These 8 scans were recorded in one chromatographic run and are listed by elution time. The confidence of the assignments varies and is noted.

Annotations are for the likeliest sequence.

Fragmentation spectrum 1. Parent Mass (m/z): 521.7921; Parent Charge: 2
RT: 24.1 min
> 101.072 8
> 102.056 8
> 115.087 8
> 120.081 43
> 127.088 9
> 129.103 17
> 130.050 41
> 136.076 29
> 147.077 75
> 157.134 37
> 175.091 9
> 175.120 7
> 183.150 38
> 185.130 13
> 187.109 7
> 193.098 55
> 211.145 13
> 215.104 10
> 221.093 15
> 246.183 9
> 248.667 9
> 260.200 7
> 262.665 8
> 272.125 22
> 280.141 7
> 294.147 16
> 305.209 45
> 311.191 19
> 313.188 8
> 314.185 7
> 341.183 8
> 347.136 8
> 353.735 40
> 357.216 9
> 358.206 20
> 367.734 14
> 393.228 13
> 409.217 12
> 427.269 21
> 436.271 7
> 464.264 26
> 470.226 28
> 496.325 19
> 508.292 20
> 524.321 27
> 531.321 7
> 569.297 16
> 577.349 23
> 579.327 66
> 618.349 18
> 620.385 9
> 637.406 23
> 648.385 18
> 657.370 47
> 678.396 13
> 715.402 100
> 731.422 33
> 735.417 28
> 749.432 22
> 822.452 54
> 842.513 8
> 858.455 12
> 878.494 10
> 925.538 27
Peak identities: y(1) 147.077, y(2) 294.147, y(8) 858.455, b(2) 185.130, b(5) 464.264, b(6) 577.349, b(7) 648.385, b(8) 749.432, y(1)-NH3 130.050, b(8)-H2O 731.422, b(9)-H2O 878.494, a(2) 157.134, a(5) 436.271, int AAH 280.141, int LAAH 393.228, imm(Q) 101.072, imm(F) 120.081
Interpretation: ALAAHIATFQ, 0.98
Modifications: none; Formula: C48H75N13O13; Calculated mass: 1041.5607 Da; Cleavages seen: 6 of 9; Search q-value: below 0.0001; Protein's organism: Nitratidesulfovibrio vulgaris
Probable second peptide in the scan: IGKQPIPIPSGVEVK [z=3] - y(2) 246.183, b(4) 427.269, b(5) 524.321, y(6) 618.349, b(6) 637.406, y(7) 715.402, y(9) 925.538

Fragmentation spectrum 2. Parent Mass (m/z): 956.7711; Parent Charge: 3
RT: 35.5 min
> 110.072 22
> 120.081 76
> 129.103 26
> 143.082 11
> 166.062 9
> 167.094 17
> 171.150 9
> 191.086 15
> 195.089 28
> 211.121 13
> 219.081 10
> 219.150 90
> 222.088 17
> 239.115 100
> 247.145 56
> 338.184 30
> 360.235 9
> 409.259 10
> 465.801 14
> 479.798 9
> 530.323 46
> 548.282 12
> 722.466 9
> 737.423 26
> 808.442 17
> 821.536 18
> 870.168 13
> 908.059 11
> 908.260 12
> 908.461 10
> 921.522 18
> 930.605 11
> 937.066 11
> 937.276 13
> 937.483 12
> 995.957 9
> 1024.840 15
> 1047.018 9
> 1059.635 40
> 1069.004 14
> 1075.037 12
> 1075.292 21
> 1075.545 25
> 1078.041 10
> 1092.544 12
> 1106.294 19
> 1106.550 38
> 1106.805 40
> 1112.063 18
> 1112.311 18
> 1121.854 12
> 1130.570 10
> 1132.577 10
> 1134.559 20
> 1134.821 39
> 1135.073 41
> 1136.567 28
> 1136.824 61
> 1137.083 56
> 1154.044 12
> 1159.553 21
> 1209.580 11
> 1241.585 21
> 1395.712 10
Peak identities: y(7) 737.423, y(20)++ 1154.044, b(2) 219.081, y(1)-H2O 129.103, a(2) 191.086, imm(H) 110.072, imm(F) 120.081
Interpretation: SMTGGQGLFTMEFDHYEEAPPPVAEK, 0.60; alternatively none of these, 0.40

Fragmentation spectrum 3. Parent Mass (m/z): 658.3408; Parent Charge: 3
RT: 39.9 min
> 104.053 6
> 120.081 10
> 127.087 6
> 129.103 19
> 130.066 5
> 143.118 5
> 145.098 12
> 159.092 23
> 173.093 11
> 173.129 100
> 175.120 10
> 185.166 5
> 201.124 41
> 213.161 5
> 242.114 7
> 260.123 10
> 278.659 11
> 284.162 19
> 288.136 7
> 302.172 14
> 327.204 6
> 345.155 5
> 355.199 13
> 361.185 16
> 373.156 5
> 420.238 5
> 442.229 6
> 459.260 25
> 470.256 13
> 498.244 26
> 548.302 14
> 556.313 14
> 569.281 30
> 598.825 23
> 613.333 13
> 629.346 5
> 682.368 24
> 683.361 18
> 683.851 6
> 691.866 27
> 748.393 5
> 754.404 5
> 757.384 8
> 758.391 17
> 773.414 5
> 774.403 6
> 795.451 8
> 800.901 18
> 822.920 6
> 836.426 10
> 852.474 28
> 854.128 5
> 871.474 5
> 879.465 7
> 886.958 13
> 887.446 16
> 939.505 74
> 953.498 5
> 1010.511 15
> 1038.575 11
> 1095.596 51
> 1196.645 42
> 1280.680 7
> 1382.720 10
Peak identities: y(1) 175.120, y(3) 361.185, y(4) 498.244, y(5) 569.281, y(6) 682.368, y(7) 795.451, y(8) 852.474, y(9) 939.505, y(9)++ 470.256, y(10) 1038.575, y(11) 1095.596, y(11)++ 548.302, y(12) 1196.645, y(12)++ 598.825, y(13) 1382.720, y(13)++ 691.866, y(14)++ 757.384, y(15)++ 800.901, y(16)++ 836.426, b(2) 201.124, b(3) 302.172, b(3)-H2O 284.162, b(4)-H2O 355.199, b(5)-H2O 442.229, a(2) 173.129, int TA-CO 145.098, int TA 173.093, int TAS-H2O 242.114, int TAS 260.123, int WT 288.136, int WTG 345.155, imm(M) 104.053, imm(W) 159.092
Interpretation: SLTASMWTGVSGLLAHGER, 0.99
Modifications: none; Formula: C85H137N25O27S; Calculated mass: 1971.9836 Da; Cleavages seen: 16 of 18; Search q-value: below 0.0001; Protein's organism: Nitratidesulfovibrio vulgaris

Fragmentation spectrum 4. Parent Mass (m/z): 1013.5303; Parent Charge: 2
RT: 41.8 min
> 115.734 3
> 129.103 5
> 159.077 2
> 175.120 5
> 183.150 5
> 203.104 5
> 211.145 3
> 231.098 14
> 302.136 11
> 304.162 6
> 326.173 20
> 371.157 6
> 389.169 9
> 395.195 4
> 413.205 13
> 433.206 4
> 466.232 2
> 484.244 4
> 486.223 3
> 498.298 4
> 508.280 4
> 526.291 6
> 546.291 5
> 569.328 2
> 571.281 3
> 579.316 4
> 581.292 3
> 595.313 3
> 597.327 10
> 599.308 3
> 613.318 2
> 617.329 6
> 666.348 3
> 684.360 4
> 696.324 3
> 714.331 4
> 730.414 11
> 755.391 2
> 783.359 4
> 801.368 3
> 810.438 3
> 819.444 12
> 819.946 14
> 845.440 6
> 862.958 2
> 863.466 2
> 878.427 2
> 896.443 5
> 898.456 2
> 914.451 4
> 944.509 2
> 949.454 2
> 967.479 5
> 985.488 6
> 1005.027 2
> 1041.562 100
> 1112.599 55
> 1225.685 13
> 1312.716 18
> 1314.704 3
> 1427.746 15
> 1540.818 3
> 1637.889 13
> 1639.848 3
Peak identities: y(1) 175.120, y(2) 304.162, y(3) 433.206, y(4) 546.291, y(5) 617.329, y(6) 730.414, y(7) 845.440, y(8) 944.509, y(9) 1041.562, y(10) 1112.599, y(11) 1225.685, y(12) 1312.716, y(13) 1427.746, y(14) 1540.818, y(15) 1637.889, y(15)++ 819.444, y(16)++ 862.958, b(2) 231.098, b(3) 302.136, b(4) 389.169, b(5) 486.223, b(6) 599.308, b(7) 714.331, b(8) 801.368, b(9) 914.451, b(10) 985.488, y(15)-H2O++ 810.438, b(4)-H2O 371.157, b(6)-H2O 581.292, b(7)-H2O 696.324, b(8)-H2O 783.359, b(9)-H2O 896.443, b(10)-H2O 967.479, a(2) 203.104, int AS 159.077, int PL-CO 183.150, int PL 211.145, int PLD 326.173, int SPLD 413.205, int PLDSL 526.291, int PLDSLA 597.327, y(15)++ isotope 819.946, y(16)++ isotope 863.466
Interpretation: TEASPLDSLAPVDLALEER, 0.99
Modifications: none; Formula: C87H144N22O33; Calculated mass: 2025.0266 Da; Cleavages seen: 17 of 18; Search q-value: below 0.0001; Protein's organism: Nitratidesulfovibrio vulgaris

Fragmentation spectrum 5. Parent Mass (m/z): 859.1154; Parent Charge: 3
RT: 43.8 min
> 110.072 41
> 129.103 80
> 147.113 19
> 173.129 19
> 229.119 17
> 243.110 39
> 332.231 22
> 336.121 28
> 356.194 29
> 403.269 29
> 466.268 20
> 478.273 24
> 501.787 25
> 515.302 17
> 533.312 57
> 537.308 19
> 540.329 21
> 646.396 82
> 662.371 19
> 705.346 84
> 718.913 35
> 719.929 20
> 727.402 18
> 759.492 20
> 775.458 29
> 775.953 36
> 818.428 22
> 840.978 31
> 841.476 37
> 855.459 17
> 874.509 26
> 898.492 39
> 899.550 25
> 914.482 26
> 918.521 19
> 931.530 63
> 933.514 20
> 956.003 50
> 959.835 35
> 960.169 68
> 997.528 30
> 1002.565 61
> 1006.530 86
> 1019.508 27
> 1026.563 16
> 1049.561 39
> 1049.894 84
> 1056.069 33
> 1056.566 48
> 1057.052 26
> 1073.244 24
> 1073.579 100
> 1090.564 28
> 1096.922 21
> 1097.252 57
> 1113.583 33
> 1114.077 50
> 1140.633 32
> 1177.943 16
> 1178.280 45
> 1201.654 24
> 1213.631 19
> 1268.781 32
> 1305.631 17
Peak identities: y(1) 147.113, y(6) 705.346, y(7) 818.428, y(9) 1019.508, y(12) 1305.631, b(2) 243.110, b(3) 356.194, b(10) 1026.563, y(1)-H2O 129.103
Interpretation: NQILTQSAVAMLSQANSLPQMAMK, 0.90
Modifications: none; Formula: C108H187N31O35S3; Calculated mass: 2574.2968 Da; Cleavages seen: 8 of 23; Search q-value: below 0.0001; Protein's organism: Nitratidesulfovibrio vulgaris

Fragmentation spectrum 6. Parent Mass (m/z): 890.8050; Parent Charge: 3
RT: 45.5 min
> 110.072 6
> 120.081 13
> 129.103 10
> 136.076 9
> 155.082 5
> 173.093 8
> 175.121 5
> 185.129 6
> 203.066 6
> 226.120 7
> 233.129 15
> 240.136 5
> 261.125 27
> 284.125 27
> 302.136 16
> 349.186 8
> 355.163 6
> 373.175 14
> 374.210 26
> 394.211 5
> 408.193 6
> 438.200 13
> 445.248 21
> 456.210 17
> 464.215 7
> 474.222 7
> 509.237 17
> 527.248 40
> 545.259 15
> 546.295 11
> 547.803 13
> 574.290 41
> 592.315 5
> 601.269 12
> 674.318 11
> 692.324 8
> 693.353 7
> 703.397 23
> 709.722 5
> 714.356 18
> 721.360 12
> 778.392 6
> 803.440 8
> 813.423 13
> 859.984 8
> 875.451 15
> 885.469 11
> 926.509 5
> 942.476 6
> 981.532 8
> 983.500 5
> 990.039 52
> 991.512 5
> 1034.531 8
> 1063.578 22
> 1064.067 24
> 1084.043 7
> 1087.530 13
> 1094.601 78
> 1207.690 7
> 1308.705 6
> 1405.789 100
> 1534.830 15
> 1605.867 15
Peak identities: y(1) 175.121, y(3) 349.186, y(4) 464.215, y(5) 601.269, y(6) 714.356, y(7) 813.423, y(8) 926.509, y(10) 1094.601, y(10)++ 547.803, y(11) 1207.690, y(13) 1405.789, y(13)++ 703.397, y(14) 1534.830, y(15) 1605.867, y(15)++ 803.440, y(16)++ 859.984, y(18)++ 990.039, y(19)++ 1063.578, b(2) 203.066, b(3) 302.136, b(4) 373.175, b(5) 474.222, b(6) 545.259, b(7) 692.324, y(18)-NH3++ 981.532, b(3)-H2O 284.125, b(4)-H2O 355.163, b(5)-H2O 456.210, b(6)-H2O 527.248, b(7)-H2O 674.318, int AT-H2O 155.082, int AT 173.093, int LA 185.129, int PY-CO 233.129, int PY 261.125, int PYL 374.210, int FPY 408.193, int PYLA 445.248, int PYLAE 574.290, imm(H) 110.072, imm(F) 120.081, imm(Y) 136.076
Interpretation: DSVATAFPYLAEPTLPALVLHDSSR, 0.99
Modifications: none; Formula: C121H188N30O38; Calculated mass: 2669.3701 Da; Cleavages seen: 19 of 24; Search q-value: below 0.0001; Protein's organism: Nitratidesulfovibrio vulgaris

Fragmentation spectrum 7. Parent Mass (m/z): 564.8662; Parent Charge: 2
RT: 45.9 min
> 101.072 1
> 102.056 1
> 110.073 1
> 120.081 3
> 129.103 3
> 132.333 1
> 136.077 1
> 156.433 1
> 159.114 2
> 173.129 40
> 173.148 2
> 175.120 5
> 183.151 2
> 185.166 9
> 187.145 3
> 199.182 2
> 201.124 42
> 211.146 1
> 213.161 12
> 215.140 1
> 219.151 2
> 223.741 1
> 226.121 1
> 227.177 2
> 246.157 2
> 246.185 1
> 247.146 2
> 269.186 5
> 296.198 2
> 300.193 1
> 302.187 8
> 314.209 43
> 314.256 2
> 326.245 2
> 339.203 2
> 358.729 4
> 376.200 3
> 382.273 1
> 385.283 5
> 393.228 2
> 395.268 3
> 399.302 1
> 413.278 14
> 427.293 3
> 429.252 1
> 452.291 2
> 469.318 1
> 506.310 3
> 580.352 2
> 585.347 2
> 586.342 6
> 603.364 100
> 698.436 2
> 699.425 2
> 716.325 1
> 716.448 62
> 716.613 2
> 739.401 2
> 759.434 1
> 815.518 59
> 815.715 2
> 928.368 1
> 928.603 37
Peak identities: y(1) 175.120, y(2) 246.157, y(3) 393.228, y(4) 506.310, y(5) 603.364, y(5)++ 302.187, y(6) 716.448, y(6)++ 358.729, y(7) 815.518, y(8) 928.603, b(2) 201.124, b(3) 314.209, b(4) 413.278, y(3)-NH3 376.200, y(5)-NH3 586.342, y(6)-NH3 699.425, b(3)-H2O 296.198, b(4)-H2O 395.268, a(2) 173.129, a(4) 385.283, int LP-CO 183.151, int LV-CO 185.166, int LL-CO 199.182, int LP 211.146, int LV 213.161, int LL 227.177, int LLV 326.245, int PIFA 429.252, imm(F) 120.081
Interpretation: SLLVLPIFAR, 0.99
Modifications: none; Formula: C55H93N13O12; Calculated mass: 1127.7067 Da; Cleavages seen: 8 of 9; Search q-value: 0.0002; Protein's organism: Nitratidesulfovibrio vulgaris

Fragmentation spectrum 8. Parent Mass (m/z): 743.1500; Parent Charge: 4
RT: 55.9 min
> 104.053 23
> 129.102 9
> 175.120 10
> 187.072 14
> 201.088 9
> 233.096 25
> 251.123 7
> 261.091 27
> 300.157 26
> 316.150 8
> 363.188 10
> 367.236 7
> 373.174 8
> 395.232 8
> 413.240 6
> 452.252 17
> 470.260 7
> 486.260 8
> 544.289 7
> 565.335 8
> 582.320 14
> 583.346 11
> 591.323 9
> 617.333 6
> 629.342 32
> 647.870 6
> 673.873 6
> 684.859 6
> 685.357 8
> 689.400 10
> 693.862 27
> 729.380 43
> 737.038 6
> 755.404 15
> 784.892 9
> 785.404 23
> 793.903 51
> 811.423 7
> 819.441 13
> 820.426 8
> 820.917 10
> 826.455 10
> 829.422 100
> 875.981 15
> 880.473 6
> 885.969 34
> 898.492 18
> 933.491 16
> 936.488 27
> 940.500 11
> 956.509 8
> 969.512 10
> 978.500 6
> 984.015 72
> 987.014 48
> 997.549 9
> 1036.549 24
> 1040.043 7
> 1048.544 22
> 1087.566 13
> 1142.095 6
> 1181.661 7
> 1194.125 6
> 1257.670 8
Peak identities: y(1) 175.120, y(6) 689.400, y(7) 826.455, y(8) 940.500, y(9) 1087.566, y(9)++ 544.289, y(11) 1257.670, y(11)++ 629.342, y(12)++ 693.862, y(13)++ 729.380, y(14)++ 793.903, y(15)++ 829.422, y(16)++ 885.969, y(17)++ 936.488, y(18)++ 987.014, y(19)++ 1036.549, y(22)++ 1194.125, b(2) 187.072, b(3) 300.157, b(4) 413.240, b(5) 470.260, b(6) 583.346, b(8) 785.404, b(9) 898.492, b(10) 997.549, y(12)-H2O++ 684.859, y(12)-NH3++ 685.357, y(14)-H2O++ 784.892, y(15)-H2O++ 820.426, y(15)-NH3++ 820.917, y(18)-NH3++ 978.500, y(21)-NH3++ 1142.095, b(4)-H2O 395.232, b(5)-H2O 452.252, b(6)-H2O 565.335, b(9)-H2O 880.473, b(12)-H2O 1181.661, int AE 201.088, int ISD 316.150, int GISD 373.174
Interpretation: EGLLGISDIVTTLAEAEGLFNHSEAVKR, 0.99
Modifications: none; Formula: C130H213N35O44; Calculated mass: 2968.5506 Da; Cleavages seen: 20 of 27; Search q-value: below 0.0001; Protein's organism: Methanococcus maripaludis

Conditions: The study's record names Nitratidesulfovibrio vulgaris str. Hildenborough and Methanococcus maripaludis S2. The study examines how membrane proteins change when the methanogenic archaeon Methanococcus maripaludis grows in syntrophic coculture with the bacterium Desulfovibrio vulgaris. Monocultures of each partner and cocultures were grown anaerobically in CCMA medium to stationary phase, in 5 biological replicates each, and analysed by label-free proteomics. Conditions of this sample: material: whole cells; medium: CCMA medium, anaerobic, 37 °C; time: stationary phase. The proteins were cleaved with trypsin. These are HCD spectra acquired on Orbitrap Exploris 480.